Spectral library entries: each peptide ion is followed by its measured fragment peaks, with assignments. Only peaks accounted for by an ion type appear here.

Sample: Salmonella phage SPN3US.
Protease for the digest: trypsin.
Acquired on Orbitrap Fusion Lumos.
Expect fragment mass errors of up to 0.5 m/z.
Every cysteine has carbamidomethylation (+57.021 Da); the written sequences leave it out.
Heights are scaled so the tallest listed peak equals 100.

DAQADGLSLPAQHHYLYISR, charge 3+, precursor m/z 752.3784
BEGIN PEAKS
110.18   9 (Imm-H)
159.09   16 (a2)
169.15   13 (b2-H2O)
175.12   11 (y1)
187.17   18 (b2)
244.18   9 (y2-H2O)
262.18   4 (y2)
297.19   10 (b3-H2O)
298.23   18 (b3-NH3)
315.21   15 (b3)
326.18   100 (y5²⁺)
369.22   5 (b4-NH3)
386.21   5 (b4)
538.35   5 (y4)
651.43   5 (y5)
654.39   8 (b7-NH3)
693.28   46 (y11²⁺)
721.51   5 (b14²⁺)
814.39   7 (y6)
871.55   6 (b9)
878.22   6 (y15²⁺)
935.85   8 (y16²⁺)
951.55   11 (y7)
END PEAKS
Probability correct: 0.99

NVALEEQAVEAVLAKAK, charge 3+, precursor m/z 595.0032
BEGIN PEAKS
186.29   100 (a2)
346.36   12 (y3)
417.37   11 (y4)
530.36   15 (y5)
629.42   11 (y6)
693.41   8 (y13²⁺)
700.44   17 (y7)
701.49   10 (y7 isotope)
785.42   12 (y15²⁺)
829.49   21 (y8)
830.51   13 (y8 isotope)
928.56   13 (y9)
999.58   12 (y10)
END PEAKS
Probability correct: 0.99

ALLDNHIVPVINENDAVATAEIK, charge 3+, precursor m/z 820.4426
BEGIN PEAKS
110.14   16 (Imm-H)
147.20   22 (y1)
157.17   21 (a2)
185.16   20 (b2)
242.26   7 (y2-H2O)
260.20   19 (y2)
298.20   8 (b3)
389.29   12 (y3)
460.37   15 (y4)
487.39   17 (b9²⁺)
510.23   7 (b5-NH3)
527.38   8 (b5)
544.31   8 (y5-NH3)
561.32   30 (y5)
562.36   8 (y5 isotope)
593.36   12 (b11²⁺)
632.41   57 (y6)
633.38   16 (y6 isotope)
664.39   34 (b6)
665.37   14 (b6 isotope)
731.44   32 (y7)
732.48   13 (y7 isotope)
760.41   9 (b7-NH3)
777.51   53 (b7)
778.58   16 (b7 isotope)
792.36   7 (y15²⁺)
802.52   35 (y8)
803.45   12 (y8 isotope)
876.55   100 (b8)
877.59   42 (b8 isotope)
917.54   18 (y9)
918.42   9 (y9 isotope)
1031.51   20 (y10)
1032.52   11 (y10 isotope)
1072.62   47 (b10)
1073.59   29 (b10 isotope)
1185.70   12 (b11)
1186.64   8 (b11 isotope)
1274.65   7 (y12)
END PEAKS
Probability correct: 0.99